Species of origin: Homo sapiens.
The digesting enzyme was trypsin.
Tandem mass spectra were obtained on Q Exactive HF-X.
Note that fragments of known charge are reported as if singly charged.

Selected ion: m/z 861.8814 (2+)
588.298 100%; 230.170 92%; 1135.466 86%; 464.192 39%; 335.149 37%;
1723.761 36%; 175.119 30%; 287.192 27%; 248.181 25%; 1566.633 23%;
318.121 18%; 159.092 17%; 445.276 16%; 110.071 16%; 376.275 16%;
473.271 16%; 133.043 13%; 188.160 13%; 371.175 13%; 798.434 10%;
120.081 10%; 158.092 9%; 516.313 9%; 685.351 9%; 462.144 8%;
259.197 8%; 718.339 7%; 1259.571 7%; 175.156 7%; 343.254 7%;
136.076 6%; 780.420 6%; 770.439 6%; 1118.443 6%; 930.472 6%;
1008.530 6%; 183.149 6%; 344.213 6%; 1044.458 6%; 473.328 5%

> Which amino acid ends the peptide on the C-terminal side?
R, arginine.

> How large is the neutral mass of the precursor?
1721.748 Da, from (m/z − 1.00728) × 2.

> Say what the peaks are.
mz,ion
175.119,y(1) +R
335.149,y(2) +C(+57.02)
464.192,y(3) +E
1135.466,y(8)
287.192,b(1) +(+229.16)-G
473.271,b(2) +W
588.298,b(3) +D
685.351,b(4) +P
798.434,b(5) +L
1259.571,b(8) +C(+57.02)WD
158.092,y(1)-NH3
318.121,y(2)-NH3
1118.443,y(8)-NH3
780.420,b(5)-H2O
259.197,a(1)
445.276,a(2)
770.439,a(5)
371.175,int. PLC(+57.02)
462.144,int. C(+57.02)WD
133.043,Imm-C(cam)
159.092,Imm-W
230.170,tag ion

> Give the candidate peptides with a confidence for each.
(+229.16)-GWDPLC(+57.02)WDEC(+57.02)R
Conf.: 99%
Runners-up: n/a